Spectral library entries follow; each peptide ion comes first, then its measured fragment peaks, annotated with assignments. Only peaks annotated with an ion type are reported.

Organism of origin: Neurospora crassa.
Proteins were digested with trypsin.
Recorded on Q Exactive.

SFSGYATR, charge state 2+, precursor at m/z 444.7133
112.087 (77) [imm(R-NH3)],
120.081 (462) [imm(F)],
136.076 (270) [imm(Y)],
158.093 (197) [y1-NH3],
175.119 (772) [y1],
207.113 (999) [a2],
235.107 (86) [b2],
259.139 (69) [y2-NH3],
276.167 (45) [y2],
308.123 (62) [internal-SGY],
330.178 (55) [y3-NH3],
347.201 (77) [y3],
510.269 (54) [y4],
567.292 (156) [y5],
654.322 (567) [y6]
Conf.: near certain

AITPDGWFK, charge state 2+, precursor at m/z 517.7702
120.081 (927) [imm(F)],
129.103 (599) [y1-H2O],
130.087 (182) [y1-NH3],
147.113 (273) [y1],
157.134 (999) [a2],
159.092 (80) [imm(W)],
185.129 (527) [b2],
270.109 (82) [internal-PDG],
294.182 (114) [y2],
375.181 (117) [y6²⁺],
456.189 (68) [internal-PDGW],
537.283 (165) [y4],
652.309 (109) [y5],
749.360 (165) [y6],
850.409 (83) [y7]
Conf.: very likely

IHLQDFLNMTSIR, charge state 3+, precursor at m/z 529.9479
101.072 (85) [imm(Q)],
104.054 (184) [imm(M)],
110.072 (345) [imm(H)],
120.081 (999) [imm(F)],
158.092 (121) [y1-NH3],
173.129 (284) [internal-SI-CO],
175.120 (528) [y1],
179.118 (61) [y3-H2O²⁺],
183.114 (40) [internal-SI-H2O],
201.124 (136) [internal-SI],
223.155 (66) [a2],
228.136 (65) [internal-LN],
242.151 (67) [internal-LQ],
251.151 (402) [b2],
271.177 (141) [y2-NH3],
288.204 (383) [y2],
364.236 (177) [b3],
375.237 (191) [y3],
476.286 (393) [y4],
607.323 (561) [b5],
703.357 (71) [y6-H2O],
704.343 (188) [y6-NH3],
721.370 (400) [y6],
754.390 (206) [b6],
834.448 (78) [y7]
Conf.: near certain

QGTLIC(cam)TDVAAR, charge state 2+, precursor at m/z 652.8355
101.071 (65) [a1],
141.066 (48) [internal-GT-H2O],
158.093 (101) [a2],
159.077 (51) [internal-GT],
168.077 (166) [b2-H2O],
169.061 (66) [b2-NH3],
175.120 (417) [y1],
186.088 (165) [b2],
187.108 (99) [internal-DV-CO],
187.144 (72) [internal-TL-CO],
215.103 (68) [internal-DV],
215.139 (57) [internal-TL],
229.130 (47) [y2-NH3],
246.157 (56) [y2],
269.125 (244) [b3-H2O],
270.108 (142) [b3-NH3],
287.136 (184) [b3],
300.167 (47) [y3-NH3],
317.195 (94) [y3],
377.114 (104) [internal-C(cam)TD],
382.210 (121) [b4-H2O],
383.192 (125) [b4-NH3],
416.262 (524) [y4],
495.291 (56) [b5-H2O],
531.289 (128) [y5],
632.339 (279) [y6],
643.832 (158) [precursor-H2O²⁺],
774.358 (50) [y7-H2O],
792.368 (999) [y7],
871.394 (58) [b8-H2O],
905.454 (484) [y8],
1018.540 (194) [y9],
1119.587 (117) [y10]
Conf.: near certain

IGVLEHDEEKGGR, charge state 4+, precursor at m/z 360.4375
102.056 (30) [imm(E)],
110.072 (491) [imm(H)],
112.088 (53) [imm(R-NH3)],
129.103 (999) [internal-GV-CO],
157.097 (96) [internal-GV],
158.093 (87) [y1-NH3],
171.113 (49) [b2],
175.119 (315) [y1],
232.141 (117) [y2],
249.099 (123) [internal-EH-H2O],
253.094 (159) [internal-HD],
258.146 (52) [internal-EK],
267.110 (72) [internal-EH],
289.162 (254) [y3],
329.172 (28) [y6-H2O²⁺],
362.182 (25) [internal-LEH-H2O],
364.126 (30) [internal-EHD-H2O],
380.193 (25) [internal-LEH],
382.137 (53) [internal-EHD],
395.689 (24) [y7²⁺],
417.258 (128) [y4],
455.216 (27) [y8-H2O²⁺],
464.220 (383) [y8²⁺],
519.735 (121) [y9-H2O²⁺],
528.740 (65) [y9²⁺],
546.298 (87) [y5],
585.280 (54) [y10²⁺],
675.347 (196) [y6],
772.358 (25) [y7-H2O],
773.345 (47) [y7-NH3],
790.370 (333) [y7]
Conf.: near certain